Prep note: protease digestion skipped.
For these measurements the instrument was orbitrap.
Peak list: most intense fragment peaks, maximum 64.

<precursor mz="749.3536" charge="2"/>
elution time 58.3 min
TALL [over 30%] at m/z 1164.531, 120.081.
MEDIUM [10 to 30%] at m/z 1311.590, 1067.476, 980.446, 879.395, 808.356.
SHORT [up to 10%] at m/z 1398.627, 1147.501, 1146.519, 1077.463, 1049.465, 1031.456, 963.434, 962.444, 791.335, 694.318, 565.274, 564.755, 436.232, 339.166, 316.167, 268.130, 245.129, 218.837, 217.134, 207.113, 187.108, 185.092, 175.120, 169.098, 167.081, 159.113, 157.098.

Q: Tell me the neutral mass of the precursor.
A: 1496.693 Da; that is (m/z − 1.00728) times 2.

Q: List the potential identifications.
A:
* VSFPSTANEENFR: confident

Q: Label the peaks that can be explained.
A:
imm(F)	120.08
int. PS-CO	157.10
a2	159.11
int. PS-H2O	167.08
b2-H2O	169.10
y1	175.12
int. PS	185.09
b2	187.11
int. FP-CO	217.13
int. FP	245.13
b3-H2O	316.17
y3	436.23
y4	565.27
y5	694.32
y6-NH3	791.34
y6	808.36
y7	879.40
y8	980.45
y9-H2O	1049.47
y9	1067.48
y10-H2O	1146.52
y10-NH3	1147.50
y10	1164.53
y11	1311.59
y12	1398.63

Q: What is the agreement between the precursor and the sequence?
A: Calculated m/z: 749.3521; error: +2.1 ppm.

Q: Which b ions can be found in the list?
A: b2.

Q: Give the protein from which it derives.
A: Tensin-1 (TNS1, Q9HBL0), residues 150 to 162.

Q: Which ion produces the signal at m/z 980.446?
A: The annotation at m/z 980.446 is y8, which stands for the last 8 residues (TANEENFR), charge 1+.